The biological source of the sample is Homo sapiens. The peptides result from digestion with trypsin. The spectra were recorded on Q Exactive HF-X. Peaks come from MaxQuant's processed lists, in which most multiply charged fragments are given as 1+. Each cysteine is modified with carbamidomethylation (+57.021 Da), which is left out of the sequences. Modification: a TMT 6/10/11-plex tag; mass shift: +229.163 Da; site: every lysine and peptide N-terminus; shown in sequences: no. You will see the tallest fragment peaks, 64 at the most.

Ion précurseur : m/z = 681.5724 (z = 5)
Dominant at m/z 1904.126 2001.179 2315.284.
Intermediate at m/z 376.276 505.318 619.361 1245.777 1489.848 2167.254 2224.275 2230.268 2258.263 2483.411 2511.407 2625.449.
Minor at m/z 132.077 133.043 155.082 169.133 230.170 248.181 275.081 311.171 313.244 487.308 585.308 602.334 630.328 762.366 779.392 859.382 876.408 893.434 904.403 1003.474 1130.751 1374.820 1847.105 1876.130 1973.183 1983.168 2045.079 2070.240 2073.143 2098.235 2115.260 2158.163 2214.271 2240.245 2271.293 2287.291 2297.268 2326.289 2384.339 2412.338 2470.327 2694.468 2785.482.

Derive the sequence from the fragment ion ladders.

The precursor, m/z 681.5724 with charge state 5+, has neutral mass 3402.826 Da.

The y series goes from the C-terminus, and its starting value is water plus a proton (19.018):
y1 376.276: +357.258 = K(+229.16)
y2 505.318: +129.042 = E
y3 619.361: +114.043 = N
y4 779.392: +160.031 = C(+57.02)
y5 893.434: +114.042 = N
Mass difference, last y ion to MH+: 2510.40 = a stretch that the mass alone does not identify

Here is the b series, read from the N-terminus and starting from a proton (1.007):
b(n) 1130.751: +1129.744 = a stretch that the mass alone does not identify
b(n) 1245.777: +115.026 = D
b(n) 1374.820: +129.043 = E
b(n) 1489.848: +115.028 = D
b(n) 1847.105: +357.257 = K(+229.16)
b(n) 1904.126: +57.021 = G
b(n) 2001.179: +97.053 = P
b(n) 2098.235: +97.056 = P
b(n) 2258.263: +160.028 = C(+57.02)
b(n) 2315.284: +57.021 = G
b(n) 2412.338: +97.054 = P
b(n) 2511.407: +99.069 = V
b(n) 2625.449: +114.042 = N
b(n) 2785.482: +160.033 = C(+57.02)
(MH+ - H2O) less the final b ion: 600.34 = a stretch that the mass alone does not identify

So far the sequence reads [1129.744]DEDKGPPCGPVNCNEK, with masses in place of the unread parts.

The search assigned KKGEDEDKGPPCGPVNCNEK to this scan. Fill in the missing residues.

1129.744 Da is [+229.1629]-K[+229.1629]K[+229.1629]GE, whose residues add up to 1129.743.
The peptide's calculated mass is 3402.825 Da.

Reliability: very strong
Peak labels: 133.043 Imm-C(cam) | 155.082 int(GP) | 230.170 tag ion | 275.081 int(NC) | 311.171 int(PVN) | 376.276 y1 | 487.308 y2-H2O | 505.318 y2 | 602.334 y3-NH3 | 619.361 y3 | 762.366 y4-NH3 | 779.392 y4 | 876.408 y5-NH3 | 893.434 y5 | 1130.751 b4 | 1245.777 b5 | 1374.820 b6 | 1489.848 b7 | 1847.105 b8 | 1876.130 a9 | 1904.126 b9 | 1973.183 a10 | 1983.168 b10-H2O | 2001.179 b10 | 2070.240 a11 | 2098.235 b11 | 2230.268 a12 | 2240.245 b12-H2O | 2258.263 b12 | 2287.291 a13 | 2297.268 b13-H2O | 2315.284 b13 | 2384.339 a14 | 2412.338 b14 | 2483.411 a15 | 2511.407 b15 | 2625.449 b16 | 2785.482 b17